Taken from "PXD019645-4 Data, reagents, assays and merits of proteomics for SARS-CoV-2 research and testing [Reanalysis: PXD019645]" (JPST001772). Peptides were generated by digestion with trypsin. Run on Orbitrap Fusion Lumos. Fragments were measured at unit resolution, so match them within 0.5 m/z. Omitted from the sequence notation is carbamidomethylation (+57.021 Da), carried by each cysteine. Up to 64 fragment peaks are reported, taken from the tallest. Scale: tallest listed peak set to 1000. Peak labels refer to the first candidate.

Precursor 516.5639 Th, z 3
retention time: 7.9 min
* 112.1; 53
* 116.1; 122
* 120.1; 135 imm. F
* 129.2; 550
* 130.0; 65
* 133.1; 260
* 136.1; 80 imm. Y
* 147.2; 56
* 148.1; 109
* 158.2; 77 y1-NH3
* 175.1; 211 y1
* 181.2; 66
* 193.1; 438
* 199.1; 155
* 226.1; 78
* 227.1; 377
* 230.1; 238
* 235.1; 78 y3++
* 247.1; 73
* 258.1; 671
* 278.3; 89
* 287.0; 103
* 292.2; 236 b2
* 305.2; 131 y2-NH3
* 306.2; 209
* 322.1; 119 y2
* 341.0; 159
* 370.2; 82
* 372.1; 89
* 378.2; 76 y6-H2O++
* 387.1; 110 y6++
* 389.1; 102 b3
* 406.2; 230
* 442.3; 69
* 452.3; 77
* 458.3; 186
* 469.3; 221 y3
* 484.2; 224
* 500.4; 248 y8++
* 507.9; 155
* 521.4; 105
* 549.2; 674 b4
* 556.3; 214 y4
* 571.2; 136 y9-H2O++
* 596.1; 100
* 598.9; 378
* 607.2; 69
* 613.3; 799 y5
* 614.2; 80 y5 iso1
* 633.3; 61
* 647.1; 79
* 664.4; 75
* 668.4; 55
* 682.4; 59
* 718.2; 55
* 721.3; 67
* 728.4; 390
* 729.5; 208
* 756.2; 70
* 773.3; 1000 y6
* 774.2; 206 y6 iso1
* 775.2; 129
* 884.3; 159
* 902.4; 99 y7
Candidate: KYPCPECGSFFR (99%)
Chemical formula: C69H98N18O19S2
Theoretical neutral mass: 1546.6697 Da
Precursor error: +0.1 ppm
Matched intensity: 42%
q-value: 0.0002
Residues the ladder does not order: K1-Y2